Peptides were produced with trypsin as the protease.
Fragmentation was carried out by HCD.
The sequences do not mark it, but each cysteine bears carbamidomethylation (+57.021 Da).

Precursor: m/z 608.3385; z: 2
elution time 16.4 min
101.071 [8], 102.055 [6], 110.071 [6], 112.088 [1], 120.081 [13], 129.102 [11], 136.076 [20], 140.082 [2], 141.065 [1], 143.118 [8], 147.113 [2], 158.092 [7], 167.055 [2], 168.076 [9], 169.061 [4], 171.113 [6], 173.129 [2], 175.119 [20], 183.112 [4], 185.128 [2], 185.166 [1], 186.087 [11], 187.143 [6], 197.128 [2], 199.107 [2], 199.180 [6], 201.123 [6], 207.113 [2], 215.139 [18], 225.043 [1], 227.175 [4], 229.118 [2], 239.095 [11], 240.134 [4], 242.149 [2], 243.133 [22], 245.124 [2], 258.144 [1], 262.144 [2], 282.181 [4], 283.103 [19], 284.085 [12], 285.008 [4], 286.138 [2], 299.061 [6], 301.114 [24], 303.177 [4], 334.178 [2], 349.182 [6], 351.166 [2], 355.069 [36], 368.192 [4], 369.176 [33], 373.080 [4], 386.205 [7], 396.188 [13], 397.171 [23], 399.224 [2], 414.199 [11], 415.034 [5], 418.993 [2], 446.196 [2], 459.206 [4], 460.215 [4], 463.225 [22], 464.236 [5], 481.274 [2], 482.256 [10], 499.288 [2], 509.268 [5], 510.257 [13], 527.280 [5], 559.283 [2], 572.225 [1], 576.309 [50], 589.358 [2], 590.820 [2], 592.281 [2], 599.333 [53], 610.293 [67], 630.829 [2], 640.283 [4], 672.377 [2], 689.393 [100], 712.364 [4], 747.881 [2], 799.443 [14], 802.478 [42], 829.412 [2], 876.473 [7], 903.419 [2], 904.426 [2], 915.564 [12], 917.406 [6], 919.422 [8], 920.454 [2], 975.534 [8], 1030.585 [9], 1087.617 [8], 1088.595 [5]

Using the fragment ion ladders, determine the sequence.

The neutral mass of the precursor (m/z 608.3385, 2+) is 1214.662 Da.

Start at 19.018 (water plus a proton) and follow the y series from the C-terminus:
y1 175.119: +156.101 = R
y3 349.182: +174.063 = possibly S + S
y4 463.225: +114.043 = N
y5 576.309: +113.084 = L/I
y6 689.393: +113.084 = L/I
y7 802.478: +113.085 = L/I
y8 915.564: +113.086 = L/I
y9 1030.585: +115.021 = D
y10 1087.617: +57.032 = G
Last y -> MH+ (whole peptide): 128.05 = Q

With a proton (1.007) as the starting point, the b ladder from the N-terminus reads:
b2 186.087: +185.080 = a gap, perhaps A + N, or G + Q
b3 301.114: +115.027 = D
b4 414.199: +113.085 = L/I
b5 527.280: +113.081 = L/I

Sequence with mass gaps: QGDLLLLN[174.063 Da]R. Each L may be isoleucine.

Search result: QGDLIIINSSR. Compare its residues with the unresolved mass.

174.063 Da is SS, whose residues add up to 174.064.
The whole peptide comes to 1214.662 Da, against 1214.662 measured.

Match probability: 99%
Assignments:
- 101.071: a(1)
- 112.088: immonium R-NH3
- 158.092: a(2)
- 168.076: b(2)-H2O
- 169.061: b(2)-NH3
- 175.119: y(1)
- 186.087: b(2)
- 199.180: LI-CO internal
- 201.123: DL-CO internal
- 227.175: LI internal
- 229.118: DL internal
- 245.124: y(2)-NH3
- 283.103: b(3)-H2O
- 284.085: b(3)-NH3
- 286.138: GDL internal
- 301.114: b(3)
- 349.182: y(3)
- 386.205: a(4)
- 396.188: b(4)-H2O
- 397.171: b(4)-NH3
- 399.224: GDLI internal
- 414.199: b(4)
- 446.196: y(4)-NH3
- 463.225: y(4)
- 499.288: a(5)
- 509.268: b(5)-H2O
- 510.257: b(5)-NH3
- 527.280: b(5)
- 559.283: y(5)-NH3
- 576.309: y(5)
- 599.333: precursor-H2O²⁺
- 689.393: y(6)
- 802.478: y(7)
- 915.564: y(8)
- 1030.585: y(9)
- 1087.617: y(10)